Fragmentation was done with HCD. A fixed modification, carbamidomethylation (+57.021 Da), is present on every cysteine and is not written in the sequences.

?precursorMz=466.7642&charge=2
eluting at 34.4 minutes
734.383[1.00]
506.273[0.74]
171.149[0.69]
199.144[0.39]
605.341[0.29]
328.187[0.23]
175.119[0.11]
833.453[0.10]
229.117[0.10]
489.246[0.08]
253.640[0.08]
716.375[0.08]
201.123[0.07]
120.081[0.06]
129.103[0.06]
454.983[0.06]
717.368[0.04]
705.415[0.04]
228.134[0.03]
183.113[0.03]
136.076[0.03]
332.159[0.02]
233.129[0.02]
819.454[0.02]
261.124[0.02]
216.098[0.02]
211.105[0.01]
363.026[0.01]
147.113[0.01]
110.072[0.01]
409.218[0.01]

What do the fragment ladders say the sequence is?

Neutral mass 931.514 Da (precursor m/z 466.7642, 2+).

For the y series, read from the C-terminus and start from water plus a proton (19.018):
y1 175.119: +156.101 = R
y3 409.218: +234.099 = perhaps A + Y, or F + S, or H + P (order unknown)
y4 506.273: +97.055 = P
y5 605.341: +99.068 = V
y6 734.383: +129.042 = E
y7 833.453: +99.070 = V
Beyond the last y ion, up to the whole peptide (MH+): 99.07 = V

With a proton (1.007) as the starting point, the b ladder from the N-terminus reads:
b2 199.144: +198.137 = a mass that would fit V + V
b3 328.187: +129.043 = E

Sequence with mass gaps: VVEVP<gap 234.099>R.

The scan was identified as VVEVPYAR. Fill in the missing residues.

The gap of 234.099 is YA, calculated 234.100.
Calculated mass 931.513 Da; observed 931.514 Da.

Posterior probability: 99%
Labelled peaks: imm. Y = 136.08 | a2 = 171.15 | y1 = 175.12 | b2 = 199.14 | int. VE-CO = 201.12 | int. VE = 229.12 | int. PY-CO = 233.13 | y4^2 = 253.64 | int. PY = 261.12 | b3 = 328.19 | int. PYA = 332.16 | y3 = 409.22 | y4-NH3 = 489.25 | y4 = 506.27 | y5 = 605.34 | y6-H2O = 716.38 | y6 = 734.38 | y7 = 833.45